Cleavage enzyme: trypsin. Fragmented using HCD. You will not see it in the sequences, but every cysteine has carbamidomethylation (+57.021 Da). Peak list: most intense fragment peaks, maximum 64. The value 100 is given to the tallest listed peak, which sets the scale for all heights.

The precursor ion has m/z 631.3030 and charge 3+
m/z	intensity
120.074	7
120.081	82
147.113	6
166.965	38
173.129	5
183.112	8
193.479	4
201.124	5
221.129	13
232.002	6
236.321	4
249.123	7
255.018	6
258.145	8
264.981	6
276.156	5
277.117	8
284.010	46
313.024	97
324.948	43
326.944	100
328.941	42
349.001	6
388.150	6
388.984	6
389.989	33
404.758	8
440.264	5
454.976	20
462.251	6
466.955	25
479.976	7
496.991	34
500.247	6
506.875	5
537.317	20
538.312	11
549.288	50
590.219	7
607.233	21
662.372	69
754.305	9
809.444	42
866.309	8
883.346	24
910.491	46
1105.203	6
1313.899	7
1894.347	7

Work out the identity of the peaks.
120.08 -> imm F, 662.37 -> y(6), 549.29 -> y(5), 910.49 -> y(8), 809.44 -> y(7), 883.35 -> b(7), 607.23 -> b(5), 754.31 -> b(6), 258.15 -> y(2)-H2O, 147.11 -> y(1), 462.25 -> y(4), 276.16 -> y(2)

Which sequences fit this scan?
1. FSDQEFEVTFLSSVEK - 0.99

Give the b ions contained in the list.
b5, b6 and b7.

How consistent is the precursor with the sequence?
The calculated m/z comes out at 631.3035, for an error of -0.8 ppm.

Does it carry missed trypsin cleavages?
Zero missed sites.

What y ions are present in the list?
y1, y2, y4, y5, y6, y7 and y8.